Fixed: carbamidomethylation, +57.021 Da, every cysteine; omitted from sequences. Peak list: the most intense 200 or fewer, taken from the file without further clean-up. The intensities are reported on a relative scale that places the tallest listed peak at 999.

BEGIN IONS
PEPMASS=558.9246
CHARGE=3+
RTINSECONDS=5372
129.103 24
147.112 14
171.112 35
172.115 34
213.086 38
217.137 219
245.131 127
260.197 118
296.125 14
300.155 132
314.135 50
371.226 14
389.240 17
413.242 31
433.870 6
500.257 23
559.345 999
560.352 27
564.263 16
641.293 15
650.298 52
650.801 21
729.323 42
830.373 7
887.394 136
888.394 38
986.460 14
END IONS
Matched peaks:
500.26 y4
729.32 y7
830.37 y8
887.39 y9
986.46 y10
650.30 y13²⁺
433.87 y13³⁺
245.13 b2
641.29 y13-H2O²⁺
217.14 a2
213.09 PD internal
296.13 PDT-H2O internal
314.14 PDT internal
650.80 y13²⁺ M+1
888.39 y9 M+1
Interpretation: MLMPDTVGTGGDSHTR
Chance of being right: 90%
Competing matches: none
Mods: none | Backbone bonds with an ion: 7 of 15 | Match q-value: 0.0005 | Protein match: Aconitate hydratase B (acnB, Q88KF1) | Position in protein: 489-504 | Species: Pseudomonas putida | Residues whose order the peaks leave open: M1-L2, P4-T6, G10-D12, S13-R16

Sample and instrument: In terms of species, the sample is from Pseudomonas putida KT2440. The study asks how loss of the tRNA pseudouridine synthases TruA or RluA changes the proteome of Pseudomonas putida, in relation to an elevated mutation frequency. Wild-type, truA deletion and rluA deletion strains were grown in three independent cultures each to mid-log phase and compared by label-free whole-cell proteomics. Conditions of this sample: strain: PaW85 (KT2440 isogenic); material: whole cells; genotype: truA deletion; medium: M9 glucose + casamino acids; time: mid-log phase. Cleaved with trypsin. Recorded on LTQ Orbitrap XL.